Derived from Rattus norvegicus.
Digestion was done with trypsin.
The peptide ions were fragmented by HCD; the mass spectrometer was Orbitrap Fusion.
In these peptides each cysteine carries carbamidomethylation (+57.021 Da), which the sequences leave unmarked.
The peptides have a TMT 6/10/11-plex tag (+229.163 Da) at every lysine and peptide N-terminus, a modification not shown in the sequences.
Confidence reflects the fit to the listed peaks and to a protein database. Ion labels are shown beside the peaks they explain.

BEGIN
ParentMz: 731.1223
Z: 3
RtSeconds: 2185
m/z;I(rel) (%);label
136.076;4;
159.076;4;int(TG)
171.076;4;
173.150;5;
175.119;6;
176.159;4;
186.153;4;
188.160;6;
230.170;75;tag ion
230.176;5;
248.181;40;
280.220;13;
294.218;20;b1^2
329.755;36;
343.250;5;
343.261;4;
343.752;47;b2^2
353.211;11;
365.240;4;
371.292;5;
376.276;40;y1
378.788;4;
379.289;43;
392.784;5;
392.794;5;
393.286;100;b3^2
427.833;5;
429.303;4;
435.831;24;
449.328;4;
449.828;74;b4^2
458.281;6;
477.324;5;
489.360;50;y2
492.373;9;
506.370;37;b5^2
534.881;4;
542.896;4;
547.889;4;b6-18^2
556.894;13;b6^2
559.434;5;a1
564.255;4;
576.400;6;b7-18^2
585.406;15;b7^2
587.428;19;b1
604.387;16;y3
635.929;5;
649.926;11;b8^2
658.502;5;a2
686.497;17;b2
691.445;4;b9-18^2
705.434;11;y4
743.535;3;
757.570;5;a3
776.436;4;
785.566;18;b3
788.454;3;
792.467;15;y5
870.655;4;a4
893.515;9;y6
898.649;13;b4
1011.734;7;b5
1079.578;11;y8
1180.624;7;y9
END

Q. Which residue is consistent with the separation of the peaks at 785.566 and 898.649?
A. Taking the difference yields 113.083, in agreement with leucine or isoleucine (L/I), residue mass 113.084.

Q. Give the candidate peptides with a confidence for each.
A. KVVLLTGETSTDLK, high

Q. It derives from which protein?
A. U5 small nuclear ribonucleoprotein 200 kDa helicase (Snrnp200, F1LNJ2), residues 1407 to 1420.

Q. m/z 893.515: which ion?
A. The signal at m/z 893.515 corresponds to y6, namely the last 6 residues (TSTDLK), charge 1+.

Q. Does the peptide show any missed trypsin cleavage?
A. It contains 1, located after K1.

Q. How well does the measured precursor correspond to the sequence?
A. The calculated m/z equals 731.1221; accordingly, the error equals +0.3 ppm.